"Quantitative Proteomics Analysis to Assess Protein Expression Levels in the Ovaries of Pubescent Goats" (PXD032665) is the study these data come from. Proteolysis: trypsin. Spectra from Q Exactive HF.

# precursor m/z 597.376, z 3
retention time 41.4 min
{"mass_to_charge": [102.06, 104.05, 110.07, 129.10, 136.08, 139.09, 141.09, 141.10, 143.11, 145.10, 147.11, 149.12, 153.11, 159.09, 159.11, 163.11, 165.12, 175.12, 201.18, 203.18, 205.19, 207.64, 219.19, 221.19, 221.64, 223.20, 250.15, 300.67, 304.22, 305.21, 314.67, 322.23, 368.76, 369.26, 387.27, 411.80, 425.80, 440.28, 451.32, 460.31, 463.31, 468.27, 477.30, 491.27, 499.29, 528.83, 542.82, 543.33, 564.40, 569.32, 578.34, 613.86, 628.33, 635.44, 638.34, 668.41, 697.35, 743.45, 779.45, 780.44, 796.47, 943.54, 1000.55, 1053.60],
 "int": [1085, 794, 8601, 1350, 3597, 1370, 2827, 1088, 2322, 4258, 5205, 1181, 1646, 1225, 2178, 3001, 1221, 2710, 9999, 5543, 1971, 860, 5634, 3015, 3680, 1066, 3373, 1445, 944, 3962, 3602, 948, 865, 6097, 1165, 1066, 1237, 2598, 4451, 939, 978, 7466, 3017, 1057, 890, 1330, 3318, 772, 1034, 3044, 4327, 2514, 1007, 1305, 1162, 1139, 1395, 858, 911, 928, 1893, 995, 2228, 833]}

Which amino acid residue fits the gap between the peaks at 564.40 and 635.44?
They sit 71.04 apart, and that matches alanine (A) (residue mass 71.04).

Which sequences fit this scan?
(itraq8)-K(itraq8)LCMAALK(itraq8)
Confidence: 99%

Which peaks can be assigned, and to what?
Imm-M = 104.05 | intact tag = 305.21 | b1(2+) = 369.26 | b2(2+) = 425.80 | y1 = 451.32 | b3(2+) = 477.30 | b4(2+) = 542.82 | y2 = 564.40 | b5(2+) = 578.34 | b6(2+) = 613.86 | y3 = 635.44 | y7 = 1053.60

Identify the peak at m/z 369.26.
The ion b1(2+) accounts for m/z 369.26: the first residue (K), charge 2+.

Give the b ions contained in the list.
b1, b2, b3, b4, b5 and b6.

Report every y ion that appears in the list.
y1, y2, y3 and y7.

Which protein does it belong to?
Vitamin D-binding protein (GC, Q3MHN5, Bos taurus), residues 120 to 127; number of other genes with the same peptide: 1.